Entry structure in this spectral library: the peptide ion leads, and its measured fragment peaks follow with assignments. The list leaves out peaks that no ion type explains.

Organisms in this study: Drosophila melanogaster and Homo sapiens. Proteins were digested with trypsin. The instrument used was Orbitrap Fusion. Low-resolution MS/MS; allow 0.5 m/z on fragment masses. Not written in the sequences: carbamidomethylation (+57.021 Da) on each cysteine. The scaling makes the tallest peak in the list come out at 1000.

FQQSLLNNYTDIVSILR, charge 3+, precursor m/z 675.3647
120.13 ... 519 imm(F)
136.06 ... 865 imm(Y)
175.11 ... 182 y1
201.12 ... 132 y3++
259.08 ... 111 b2-NH3
276.09 ... 406 b2
288.21 ... 138 y2
401.25 ... 137 y3
402.20 ... 46 y3 iso1
404.16 ... 126 b3
473.24 ... 171 b8++
488.26 ... 720 y4
489.19 ... 212 y4 iso1
491.12 ... 80 b4
570.23 ... 53 y5-NH3
586.21 ... 139 b5-H2O
587.30 ... 1000 y5
588.28 ... 368 y5 iso1
604.22 ... 189 b5
699.29 ... 66 b6-H2O
700.38 ... 467 y6
701.40 ... 233 y6 iso1
717.28 ... 136 b6
718.30 ... 67 b6 iso1
814.28 ... 67 b7-NH3
815.37 ... 707 y7
816.34 ... 414 y7 iso1
831.28 ... 71 b7
916.43 ... 985 y8
917.42 ... 584 y8 iso1
945.35 ... 130 b8
946.36 ... 92 b8 iso1
1079.49 ... 147 y9
1080.49 ... 104 y9 iso1
Posterior probability: 99%

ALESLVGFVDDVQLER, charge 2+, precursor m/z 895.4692
120.09 ... 61 imm(F)
157.09 ... 155 a2 or y1-H2O
175.06 ... 208 y1
185.11 ... 284 b2
304.06 ... 59 y2
314.13 ... 96 b3
373.20 ... 67 a4
383.15 ... 303 b4-H2O
401.18 ... 248 b4
417.17 ... 57 y3
486.24 ... 177 a5
496.21 ... 247 b5-H2O
497.30 ... 98 b5-H2O iso1
514.19 ... 159 b5
545.15 ... 96 y4
585.23 ... 71 a6
595.26 ... 57 b6-H2O
613.28 ... 102 b6
642.27 ... 58 a7
644.24 ... 211 y5
645.19 ... 81 y5 iso1
670.17 ... 74 b7
759.33 ... 167 y6
760.26 ... 66 y6 iso1
874.29 ... 257 y7
875.24 ... 92 y7 iso1
886.43 ... 54 p-H2O++
973.33 ... 357 y8
974.33 ... 100 y8 iso1
1120.42 ... 216 y9
1121.40 ... 136 y9 iso1
1177.46 ... 1000 y10
1178.45 ... 448 y10 iso1
1276.54 ... 255 y11
1277.54 ... 109 y11 iso1
Posterior probability: 99%

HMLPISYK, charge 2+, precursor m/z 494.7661
136.15 ... 1000 imm(Y)
147.14 ... 619 y1
241.10 ... 163 a2
269.15 ... 644 b2
292.14 ... 106 y2-H2O
310.23 ... 252 y2
364.18 ... 565 b3-H2O
365.20 ... 118 b3-H2O iso1
382.19 ... 421 b3
383.23 ... 108 b3 iso1
397.21 ... 401 y3
479.25 ... 109 b4
607.30 ... 477 y5
608.32 ... 151 y5 iso1
720.31 ... 414 y6
721.29 ... 141 y6 iso1
851.37 ... 276 y7
852.35 ... 122 y7 iso1
Posterior probability: 99%

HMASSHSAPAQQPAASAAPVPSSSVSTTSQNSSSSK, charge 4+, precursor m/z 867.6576
408.02 ... 84 y4
495.11 ... 113 y5
617.38 ... 519 b12++
785.79 ... 473 b25+++ or y16++
809.15 ... 177 b8
810.01 ... 104 b8 iso1
824.18 ... 336 y8
851.42 ... 1000 b18++
900.04 ... 85 b19++
925.19 ... 199 y9
949.36 ... 699 b20++
1026.32 ... 221 y10
1105.40 ... 147 b11
1113.36 ... 515 y11
1114.34 ... 174 y11 iso1
1233.36 ... 88 b12
Posterior probability: 99%

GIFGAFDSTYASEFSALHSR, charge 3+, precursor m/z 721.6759
120.07 ... 1000 imm(F)
136.05 ... 425 imm(Y)
143.08 ... 561 a2
171.06 ... 183 b2
175.10 ... 140 y1
262.11 ... 197 y2
399.18 ... 126 y3
512.22 ... 166 y4
583.23 ... 159 y5
634.35 ... 114 y11++
670.27 ... 256 y6
684.73 ... 116 y12++
728.39 ... 149 y13++
785.88 ... 231 y14++
817.34 ... 362 y7
818.34 ... 107 y7 iso1
859.42 ... 373 y15++
896.28 ... 96 b9
923.49 ... 318 y17++
946.39 ... 147 y8
997.17 ... 209 y18++
1033.28 ... 319 y9
1034.35 ... 228 y9 iso1
1104.43 ... 307 y10
1105.46 ... 218 y10 iso1
Posterior probability: 99%